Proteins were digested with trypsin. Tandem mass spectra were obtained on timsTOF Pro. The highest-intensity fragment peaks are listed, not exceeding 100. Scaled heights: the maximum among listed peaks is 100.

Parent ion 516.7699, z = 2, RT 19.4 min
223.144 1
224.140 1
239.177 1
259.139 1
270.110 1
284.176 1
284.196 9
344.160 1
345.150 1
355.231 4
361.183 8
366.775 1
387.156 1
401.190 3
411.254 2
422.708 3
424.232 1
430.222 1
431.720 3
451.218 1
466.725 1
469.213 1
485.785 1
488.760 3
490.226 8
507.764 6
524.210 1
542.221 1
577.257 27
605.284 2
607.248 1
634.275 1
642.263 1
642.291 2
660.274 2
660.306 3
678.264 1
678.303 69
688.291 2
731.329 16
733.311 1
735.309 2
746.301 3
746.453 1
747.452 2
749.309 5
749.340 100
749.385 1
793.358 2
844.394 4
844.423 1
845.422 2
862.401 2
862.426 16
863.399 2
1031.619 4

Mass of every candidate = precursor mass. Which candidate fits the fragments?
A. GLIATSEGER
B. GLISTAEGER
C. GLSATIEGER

Answer: A, GLIATSEGER.

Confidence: 99%
Ion assignments:
m/z 284.196: b3
m/z 344.160: y3-NH3
m/z 355.231: b4
m/z 361.183: y3
m/z 422.708: y8-H2O^2+
m/z 431.720: y8^2+
m/z 490.226: y4
m/z 507.764: precursor-H2O^2+
m/z 577.257: y5
m/z 678.303: y6
m/z 731.329: y7-H2O
m/z 749.340: y7
m/z 844.423: y8-H2O
m/z 862.426: y8